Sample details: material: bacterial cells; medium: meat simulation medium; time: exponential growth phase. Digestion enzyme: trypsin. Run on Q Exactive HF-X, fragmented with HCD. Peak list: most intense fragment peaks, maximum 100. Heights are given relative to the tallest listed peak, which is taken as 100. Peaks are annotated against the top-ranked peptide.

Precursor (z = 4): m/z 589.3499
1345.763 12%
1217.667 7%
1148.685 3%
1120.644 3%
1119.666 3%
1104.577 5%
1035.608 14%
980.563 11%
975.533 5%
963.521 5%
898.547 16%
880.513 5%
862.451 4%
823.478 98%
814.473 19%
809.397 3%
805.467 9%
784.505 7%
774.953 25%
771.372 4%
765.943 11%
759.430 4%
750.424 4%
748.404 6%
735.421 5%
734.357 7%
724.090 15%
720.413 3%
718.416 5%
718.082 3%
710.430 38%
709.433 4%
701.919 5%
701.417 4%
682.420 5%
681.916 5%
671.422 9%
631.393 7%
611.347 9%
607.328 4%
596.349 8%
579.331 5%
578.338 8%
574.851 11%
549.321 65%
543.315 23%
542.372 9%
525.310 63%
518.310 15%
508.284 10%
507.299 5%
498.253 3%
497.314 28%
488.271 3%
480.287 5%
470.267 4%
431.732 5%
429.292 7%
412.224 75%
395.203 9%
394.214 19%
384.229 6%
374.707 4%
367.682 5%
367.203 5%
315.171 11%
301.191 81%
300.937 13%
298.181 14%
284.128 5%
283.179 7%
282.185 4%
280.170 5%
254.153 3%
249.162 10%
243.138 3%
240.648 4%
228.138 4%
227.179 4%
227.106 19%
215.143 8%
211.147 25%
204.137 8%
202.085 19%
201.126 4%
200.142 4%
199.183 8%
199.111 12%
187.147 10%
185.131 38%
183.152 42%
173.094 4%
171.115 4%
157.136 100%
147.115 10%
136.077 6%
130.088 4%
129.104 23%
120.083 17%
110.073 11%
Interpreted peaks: [(147.12, "y1 +K"), (204.14, "y2 +G"), (301.19, "y3 +P"), (429.29, "y4 +K"), (542.37, "y5 +L"), (671.42, "y6 +E"), (784.51, "y7 +I"), (898.55, "y8 +N"), (1035.61, "y9 +H"), (518.31, "y9^2"), (1148.69, "y10 +I"), (574.85, "y10^2"), (631.39, "y11^2 +L"), (681.92, "y12^2 +T"), (710.43, "y13^2 +G"), (774.95, "y14^2 +E"), (823.48, "y15^2 +P"), (549.32, "y15^3"), (980.56, "y18^2 +SNI"), (724.09, "y20^3 +PL"), (543.32, "y20^4"), (185.13, "b2 +AL"), (282.19, "b3 +P"), (596.35, "b6 +LSN"), (709.43, "b7 +I"), (129.10, "y1-18"), (130.09, "y1-17"), (283.18, "y3-18"), (701.42, "y13-18^2"), (701.92, "y13-17^2"), (765.94, "y14-18^2"), (814.47, "y15-18^2"), (578.34, "b6-18"), (975.53, "b10-17"), (720.41, "b14-17^2"), (157.14, "a2"), (183.15, "internal LP-28"), (187.15, "internal TL-28"), (199.11, "internal PE-28"), (199.18, "internal LI-28"), (200.14, "internal NI-28"), (201.13, "internal LS"), (202.09, "internal SN"), (211.15, "internal LP"), (215.14, "internal TL"), (227.11, "internal PE"), (227.18, "internal LI"), (228.14, "internal NI"), (243.14, "internal IE"), (280.17, "internal PLS-18"), (284.13, "internal PEG"), (298.18, "internal PLS"), (315.17, "internal LSN"), (412.22, "internal PLSN"), (470.27, "internal NIEL"), (525.31, "internal PLSNI"), (611.35, "internal PEGTLI"), (110.07, "Imm-H"), (682.42, "y12^2 M+1")]
Interpretation: ALPLSNIPEGTLIHNIELKPGK (confident, 99%)
Modifications: none
Formula: C107H180N28O31
Intensity explained: 80%
Bond coverage: 19 of 21
Organism: Leuconostoc gelidum
Residues the ladder does not order: A1-L2, S5-N6